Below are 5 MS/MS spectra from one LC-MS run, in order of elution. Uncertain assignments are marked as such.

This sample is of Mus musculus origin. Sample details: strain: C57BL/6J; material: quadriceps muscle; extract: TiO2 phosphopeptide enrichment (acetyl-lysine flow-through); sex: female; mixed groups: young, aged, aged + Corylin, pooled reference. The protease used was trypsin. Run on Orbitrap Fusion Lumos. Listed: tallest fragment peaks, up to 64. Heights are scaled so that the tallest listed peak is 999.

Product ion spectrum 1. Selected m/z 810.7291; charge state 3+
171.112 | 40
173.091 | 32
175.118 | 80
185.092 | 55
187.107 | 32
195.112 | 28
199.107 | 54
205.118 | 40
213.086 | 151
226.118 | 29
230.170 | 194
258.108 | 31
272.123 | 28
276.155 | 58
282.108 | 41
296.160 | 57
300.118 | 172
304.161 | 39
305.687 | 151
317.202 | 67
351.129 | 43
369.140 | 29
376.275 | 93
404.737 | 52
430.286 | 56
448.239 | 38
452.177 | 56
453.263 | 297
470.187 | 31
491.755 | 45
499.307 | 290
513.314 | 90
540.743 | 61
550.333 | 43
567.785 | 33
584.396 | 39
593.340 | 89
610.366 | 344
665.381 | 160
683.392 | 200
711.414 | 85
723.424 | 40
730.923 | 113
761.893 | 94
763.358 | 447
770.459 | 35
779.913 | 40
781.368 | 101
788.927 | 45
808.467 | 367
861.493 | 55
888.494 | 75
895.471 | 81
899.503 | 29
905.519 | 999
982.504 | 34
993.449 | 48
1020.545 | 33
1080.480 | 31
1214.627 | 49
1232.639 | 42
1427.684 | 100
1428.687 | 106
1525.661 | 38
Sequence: [TMT6plex]-SLS[Phospho]PSPDSSTAADPPTPPQLR, probability 98%
PTMs: a TMT 6/10/11-plex tag on the N-terminus and phosphorylation on S3 | Elemental formula: C98[13C]4H166N26[15N]O39P | Mass error: -1.0 ppm | Matched intensity: 78% | Bonds covered: 12 of 20 | Organism: Mus musculus
Assignments:
171.112 | 40 = internal-PT-CO
173.091 | 32 = internal-TA
175.118 | 80 = y_1
185.092 | 55 = internal-PS
187.107 | 32 = unassigned
195.112 | 28 = internal-PP
199.107 | 54 = internal-PT
205.118 | 40 = unassigned
213.086 | 151 = internal-PD
226.118 | 29 = internal-PQ
230.170 | 194 = whole tag
258.108 | 31 = internal-AAD
272.123 | 28 = unassigned
276.155 | 58 = unassigned
282.108 | 41 = internal-SPD-H2O
296.160 | 57 = internal-PPT
300.118 | 172 = internal-SPD
304.161 | 39 = unassigned
305.687 | 151 = y_5²⁺
317.202 | 67 = b_1
351.129 | 43 = unassigned
369.140 | 29 = unassigned
376.275 | 93 = unassigned
404.737 | 52 = y_7²⁺
430.286 | 56 = b_2
448.239 | 38 = unassigned
452.177 | 56 = unassigned
453.263 | 297 = y_8²⁺
470.187 | 31 = unassigned
491.755 | 45 = unassigned
499.307 | 290 = b_3-H3PO4
513.314 | 90 = y_4
540.743 | 61 = unassigned
550.333 | 43 = unassigned
567.785 | 33 = unassigned
584.396 | 39 = unassigned
593.340 | 89 = y_5-NH3
610.366 | 344 = y_5
665.381 | 160 = unassigned
683.392 | 200 = b_5-H3PO4
711.414 | 85 = y_6
723.424 | 40 = unassigned
730.923 | 113 = unassigned
761.893 | 94 = unassigned
763.358 | 447 = b_5-H2O
770.459 | 35 = unassigned
779.913 | 40 = unassigned
781.368 | 101 = b_5
788.927 | 45 = unassigned
808.467 | 367 = y_7
861.493 | 55 = unassigned
888.494 | 75 = y_8-NH3
895.471 | 81 = b_7-H3PO4
899.503 | 29 = unassigned
905.519 | 999 = y_8
982.504 | 34 = b_8-H3PO4
993.449 | 48 = b_7
1020.545 | 33 = y_9
1080.480 | 31 = b_8
1214.627 | 49 = unassigned
1232.639 | 42 = unassigned
1427.684 | 100 = b_13-H3PO4
1428.687 | 106 = b_13-H3PO4+i
1525.661 | 38 = b_13

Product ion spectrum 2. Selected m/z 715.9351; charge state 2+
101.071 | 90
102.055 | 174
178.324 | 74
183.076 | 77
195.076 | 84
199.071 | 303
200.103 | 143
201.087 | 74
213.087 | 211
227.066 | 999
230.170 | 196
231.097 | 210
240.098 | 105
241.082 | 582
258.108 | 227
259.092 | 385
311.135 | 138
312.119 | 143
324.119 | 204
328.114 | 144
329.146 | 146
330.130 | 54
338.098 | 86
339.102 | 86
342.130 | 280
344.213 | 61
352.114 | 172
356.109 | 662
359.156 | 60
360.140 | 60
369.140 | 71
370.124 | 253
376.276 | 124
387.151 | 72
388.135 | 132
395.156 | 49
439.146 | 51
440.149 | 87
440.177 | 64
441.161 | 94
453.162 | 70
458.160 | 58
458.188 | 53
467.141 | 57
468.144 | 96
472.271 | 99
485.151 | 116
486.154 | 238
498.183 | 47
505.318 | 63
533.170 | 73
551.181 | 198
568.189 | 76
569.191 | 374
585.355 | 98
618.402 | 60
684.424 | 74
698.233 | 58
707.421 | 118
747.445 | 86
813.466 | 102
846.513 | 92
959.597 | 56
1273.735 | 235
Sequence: [TMT6plex]-NQLVEIEK[TMT6plex], probability 90%
PTMs: a TMT 6/10/11-plex tag on the N-terminus and a TMT 6/10/11-plex tag on K8 | Elemental formula: C58[13C]8H113N13[15N]2O19 | Mass error: +0.7 ppm | Matched intensity: 15% | Bonds covered: 7 of 7 | Organism: Mus musculus
Assignments:
101.071 | 90 = imm Q
102.055 | 174 = imm E
178.324 | 74 = unassigned
183.076 | 77 = unassigned
195.076 | 84 = unassigned
199.071 | 303 = unassigned
200.103 | 143 = unassigned
201.087 | 74 = unassigned
213.087 | 211 = unassigned
227.066 | 999 = unassigned
230.170 | 196 = whole tag
231.097 | 210 = unassigned
240.098 | 105 = unassigned
241.082 | 582 = unassigned
258.108 | 227 = unassigned
259.092 | 385 = unassigned
311.135 | 138 = unassigned
312.119 | 143 = unassigned
324.119 | 204 = unassigned
328.114 | 144 = unassigned
329.146 | 146 = unassigned
330.130 | 54 = unassigned
338.098 | 86 = unassigned
339.102 | 86 = unassigned
342.130 | 280 = unassigned
344.213 | 61 = b_1
352.114 | 172 = unassigned
356.109 | 662 = unassigned
359.156 | 60 = unassigned
360.140 | 60 = unassigned
369.140 | 71 = unassigned
370.124 | 253 = unassigned
376.276 | 124 = y_1
387.151 | 72 = unassigned
388.135 | 132 = unassigned
395.156 | 49 = unassigned
439.146 | 51 = unassigned
440.149 | 87 = unassigned
440.177 | 64 = unassigned
441.161 | 94 = unassigned
453.162 | 70 = unassigned
458.160 | 58 = unassigned
458.188 | 53 = unassigned
467.141 | 57 = unassigned
468.144 | 96 = unassigned
472.271 | 99 = b_2
485.151 | 116 = unassigned
486.154 | 238 = unassigned
498.183 | 47 = unassigned
505.318 | 63 = y_2
533.170 | 73 = unassigned
551.181 | 198 = unassigned
568.189 | 76 = unassigned
569.191 | 374 = unassigned
585.355 | 98 = b_3
618.402 | 60 = y_3
684.424 | 74 = b_4
698.233 | 58 = unassigned
707.421 | 118 = precursor-NH3²⁺
747.445 | 86 = y_4
813.466 | 102 = b_5
846.513 | 92 = y_5
959.597 | 56 = y_6
1273.735 | 235 = unassigned

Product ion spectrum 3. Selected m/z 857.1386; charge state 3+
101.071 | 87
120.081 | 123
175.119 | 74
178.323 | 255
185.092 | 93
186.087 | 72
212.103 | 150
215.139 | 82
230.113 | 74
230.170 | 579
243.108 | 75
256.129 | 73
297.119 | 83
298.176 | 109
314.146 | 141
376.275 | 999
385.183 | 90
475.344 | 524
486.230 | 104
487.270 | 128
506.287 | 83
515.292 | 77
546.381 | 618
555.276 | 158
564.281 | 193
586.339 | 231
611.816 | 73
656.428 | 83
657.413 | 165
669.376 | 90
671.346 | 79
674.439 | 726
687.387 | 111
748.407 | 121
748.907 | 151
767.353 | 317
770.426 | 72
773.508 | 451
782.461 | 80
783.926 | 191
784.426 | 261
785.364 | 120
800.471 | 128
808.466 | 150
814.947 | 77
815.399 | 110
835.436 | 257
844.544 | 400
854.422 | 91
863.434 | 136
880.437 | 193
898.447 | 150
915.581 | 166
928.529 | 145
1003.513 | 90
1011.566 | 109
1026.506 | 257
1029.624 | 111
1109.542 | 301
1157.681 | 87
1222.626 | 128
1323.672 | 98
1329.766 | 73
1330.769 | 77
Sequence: [TMT6plex]-TSS[Phospho]VTLQTITAQNAAVQAVK[TMT6plex], probability 50% / [TMT6plex]-TS[Phospho]SVTLQTITAQNAAVQAVK[TMT6plex], probability 40% / [TMT6plex]-T[Phospho]SSVTLQTITAQNAAVQAVK[TMT6plex], probability 10%
These differ only in where the modification sits.
Organism: Mus musculus
Assignments (first sequence):
101.071 | 87 = imm Q
120.081 | 123 = unassigned
175.119 | 74 = unassigned
178.323 | 255 = unassigned
185.092 | 93 = unassigned
186.087 | 72 = internal-NA
212.103 | 150 = internal-QT-H2O
215.139 | 82 = internal-TL
230.113 | 74 = internal-QT
230.170 | 579 = whole tag
243.108 | 75 = internal-QN
256.129 | 73 = unassigned
297.119 | 83 = unassigned
298.176 | 109 = unassigned
314.146 | 141 = internal-AQN
376.275 | 999 = y_1
385.183 | 90 = internal-AQNA
475.344 | 524 = y_2
486.230 | 104 = unassigned
487.270 | 128 = b_3-H3PO4
506.287 | 83 = unassigned
515.292 | 77 = unassigned
546.381 | 618 = y_3
555.276 | 158 = unassigned
564.281 | 193 = unassigned
586.339 | 231 = b_4-H3PO4
611.816 | 73 = unassigned
656.428 | 83 = y_4-H2O
657.413 | 165 = y_4-NH3
669.376 | 90 = unassigned
671.346 | 79 = unassigned
674.439 | 726 = y_4
687.387 | 111 = b_5-H3PO4
748.407 | 121 = unassigned
748.907 | 151 = unassigned
767.353 | 317 = b_5-H2O
770.426 | 72 = unassigned
773.508 | 451 = y_5
782.461 | 80 = unassigned
783.926 | 191 = unassigned
784.426 | 261 = unassigned
785.364 | 120 = b_5
800.471 | 128 = b_6-H3PO4
808.466 | 150 = unassigned
814.947 | 77 = unassigned
815.399 | 110 = unassigned
835.436 | 257 = unassigned
844.544 | 400 = y_6
854.422 | 91 = unassigned
863.434 | 136 = unassigned
880.437 | 193 = b_6-H2O
898.447 | 150 = b_6
915.581 | 166 = y_7
928.529 | 145 = b_7-H3PO4
1003.513 | 90 = unassigned
1011.566 | 109 = unassigned
1026.506 | 257 = b_7
1029.624 | 111 = y_8
1109.542 | 301 = b_8-H2O
1157.681 | 87 = y_9
1222.626 | 128 = b_9-H2O
1323.672 | 98 = b_10-H2O
1329.766 | 73 = y_11
1330.769 | 77 = y_11+i

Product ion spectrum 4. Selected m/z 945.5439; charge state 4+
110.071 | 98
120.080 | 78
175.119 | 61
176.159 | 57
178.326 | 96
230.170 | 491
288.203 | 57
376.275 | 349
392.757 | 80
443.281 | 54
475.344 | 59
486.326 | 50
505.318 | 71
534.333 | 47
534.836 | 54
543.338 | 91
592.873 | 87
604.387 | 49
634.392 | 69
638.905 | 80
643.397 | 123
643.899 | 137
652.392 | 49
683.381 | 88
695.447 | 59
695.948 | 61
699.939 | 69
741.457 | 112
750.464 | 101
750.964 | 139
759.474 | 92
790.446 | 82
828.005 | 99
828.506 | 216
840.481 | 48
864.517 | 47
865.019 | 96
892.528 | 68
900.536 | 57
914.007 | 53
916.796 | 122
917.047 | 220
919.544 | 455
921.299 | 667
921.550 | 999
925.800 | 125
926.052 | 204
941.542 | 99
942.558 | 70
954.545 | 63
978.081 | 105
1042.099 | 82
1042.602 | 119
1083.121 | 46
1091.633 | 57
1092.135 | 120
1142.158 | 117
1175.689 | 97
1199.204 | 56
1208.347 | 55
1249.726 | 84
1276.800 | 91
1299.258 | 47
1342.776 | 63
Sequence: [TMT6plex]-AGK[TMT6plex]S[Phospho]TISVTLTVEAVEHQIK[TMT6plex]PAFVEK[TMT6plex], probability 90% / [TMT6plex]-AGK[TMT6plex]ST[Phospho]ISVTLTVEAVEHQIK[TMT6plex]PAFVEK[TMT6plex], probability 5%
These differ only in where the modification sits.
PTMs: a TMT 6/10/11-plex tag on the N-terminus, a TMT 6/10/11-plex tag on K3, phosphorylation on S4, a TMT 6/10/11-plex tag on K20 and a TMT 6/10/11-plex tag on K26 | Elemental formula: C157[13C]16H289N36[15N]4O50P | Mass error: +0.2 ppm | Matched intensity: 48% | Bonds covered: 12 of 25 | Organism: Mus musculus
Assignments (first sequence):
110.071 | 98 = imm H
120.080 | 78 = imm F
175.119 | 61 = unassigned
176.159 | 57 = unassigned
178.326 | 96 = unassigned
230.170 | 491 = whole tag
288.203 | 57 = unassigned
376.275 | 349 = y_1
392.757 | 80 = b_4-H3PO4²⁺
443.281 | 54 = b_5-H3PO4²⁺
475.344 | 59 = unassigned
486.326 | 50 = unassigned
505.318 | 71 = y_2
534.333 | 47 = unassigned
534.836 | 54 = unassigned
543.338 | 91 = b_7-H3PO4²⁺
592.873 | 87 = b_8-H3PO4²⁺
604.387 | 49 = y_3
634.392 | 69 = unassigned
638.905 | 80 = y_7²⁺
643.397 | 123 = b_9-H3PO4²⁺
643.899 | 137 = b_9-H3PO4²⁺+i
652.392 | 49 = unassigned
683.381 | 88 = b_9-H2O²⁺
695.447 | 59 = y_8²⁺
695.948 | 61 = y_8²⁺+i
699.939 | 69 = b_10-H3PO4²⁺
741.457 | 112 = unassigned
750.464 | 101 = b_11-H3PO4²⁺
750.964 | 139 = y_9-NH3²⁺
759.474 | 92 = y_9²⁺
790.446 | 82 = b_11-H2O²⁺
828.005 | 99 = y_10²⁺
828.506 | 216 = unassigned
840.481 | 48 = unassigned
864.517 | 47 = b_13-H3PO4²⁺
865.019 | 96 = b_13-H3PO4²⁺+i
892.528 | 68 = y_11²⁺
900.536 | 57 = unassigned
914.007 | 53 = unassigned
916.796 | 122 = unassigned
917.047 | 220 = unassigned
919.544 | 455 = y_6
921.299 | 667 = unassigned
921.550 | 999 = unassigned
925.800 | 125 = unassigned
926.052 | 204 = unassigned
941.542 | 99 = unassigned
942.558 | 70 = unassigned
954.545 | 63 = unassigned
978.081 | 105 = unassigned
1042.099 | 82 = y_14²⁺
1042.602 | 119 = y_14²⁺+i
1083.121 | 46 = y_15-NH3²⁺
1091.633 | 57 = y_15²⁺
1092.135 | 120 = y_15²⁺+i
1142.158 | 117 = y_16²⁺
1175.689 | 97 = unassigned
1199.204 | 56 = unassigned
1208.347 | 55 = unassigned
1249.726 | 84 = unassigned
1276.800 | 91 = y_7
1299.258 | 47 = unassigned
1342.776 | 63 = unassigned

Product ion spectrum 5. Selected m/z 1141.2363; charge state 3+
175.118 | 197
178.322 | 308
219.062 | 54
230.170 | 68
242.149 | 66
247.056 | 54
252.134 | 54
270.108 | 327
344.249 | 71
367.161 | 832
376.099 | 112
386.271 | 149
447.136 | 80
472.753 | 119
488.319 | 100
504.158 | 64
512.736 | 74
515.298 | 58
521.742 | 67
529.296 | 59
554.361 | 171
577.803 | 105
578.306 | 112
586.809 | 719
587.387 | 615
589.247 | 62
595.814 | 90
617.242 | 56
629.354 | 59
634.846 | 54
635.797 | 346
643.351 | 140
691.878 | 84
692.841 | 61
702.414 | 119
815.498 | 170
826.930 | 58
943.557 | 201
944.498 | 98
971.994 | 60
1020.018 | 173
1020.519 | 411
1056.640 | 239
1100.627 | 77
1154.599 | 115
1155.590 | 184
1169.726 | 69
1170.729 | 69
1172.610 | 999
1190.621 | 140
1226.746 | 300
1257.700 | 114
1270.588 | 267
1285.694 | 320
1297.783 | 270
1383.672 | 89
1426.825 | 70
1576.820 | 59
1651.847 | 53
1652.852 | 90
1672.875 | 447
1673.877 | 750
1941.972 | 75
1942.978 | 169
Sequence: [TMT6plex]-RVS[Phospho]SSSELDLPPGDPC[Methylthio]EAGLLQLDVSLLR, probability 35% / [TMT6plex]-RVSSS[Phospho]SELDLPPGDPC[Methylthio]EAGLLQLDVSLLR, probability 25% / [TMT6plex]-RVSSSS[Phospho]ELDLPPGDPC[Methylthio]EAGLLQLDVSLLR, probability 25% / [TMT6plex]-RVSS[Phospho]SSELDLPPGDPC[Methylthio]EAGLLQLDVSLLR, probability 20%
These differ only in where the modification sits.
Organism: Mus musculus
Assignments (first sequence):
175.118 | 197 = y_1
178.322 | 308 = unassigned
219.062 | 54 = internal-PC[Methylthio]-CO
230.170 | 68 = whole tag
242.149 | 66 = internal-LQ
247.056 | 54 = internal-PC[Methylthio]
252.134 | 54 = internal-PPG
270.108 | 327 = internal-PGD
344.249 | 71 = unassigned
367.161 | 832 = internal-PPGD
376.099 | 112 = internal-PC[Methylthio]E
386.271 | 149 = b_1
447.136 | 80 = internal-PC[Methylthio]EA
472.753 | 119 = b_7-H3PO4²⁺
488.319 | 100 = y_4
504.158 | 64 = internal-PC[Methylthio]EAG
512.736 | 74 = b_7-H2O²⁺
515.298 | 58 = unassigned
521.742 | 67 = b_7²⁺
529.296 | 59 = b_8-H3PO4²⁺
554.361 | 171 = b_3-H3PO4
577.803 | 105 = unassigned
578.306 | 112 = unassigned
586.809 | 719 = b_9-H3PO4²⁺
587.387 | 615 = y_5
589.247 | 62 = unassigned
595.814 | 90 = unassigned
617.242 | 56 = internal-PC[Methylthio]EAGL
629.354 | 59 = unassigned
634.846 | 54 = unassigned
635.797 | 346 = b_9²⁺
643.351 | 140 = b_10-H3PO4²⁺
691.878 | 84 = b_11-H3PO4²⁺
692.841 | 61 = unassigned
702.414 | 119 = y_6
815.498 | 170 = y_7
826.930 | 58 = unassigned
943.557 | 201 = y_8
944.498 | 98 = b_7-H3PO4
971.994 | 60 = unassigned
1020.018 | 173 = y_19²⁺
1020.519 | 411 = y_19²⁺+i
1056.640 | 239 = y_9
1100.627 | 77 = unassigned
1154.599 | 115 = unassigned
1155.590 | 184 = unassigned
1169.726 | 69 = y_10
1170.729 | 69 = y_10+i
1172.610 | 999 = b_9-H3PO4
1190.621 | 140 = y_22²⁺
1226.746 | 300 = y_11
1257.700 | 114 = unassigned
1270.588 | 267 = b_9
1285.694 | 320 = b_10-H3PO4
1297.783 | 270 = y_12
1383.672 | 89 = b_10
1426.825 | 70 = y_13
1576.820 | 59 = unassigned
1651.847 | 53 = b_14-H3PO4
1652.852 | 90 = b_14-H3PO4+i
1672.875 | 447 = y_15
1673.877 | 750 = y_15+i
1941.972 | 75 = y_18
1942.978 | 169 = y_18+i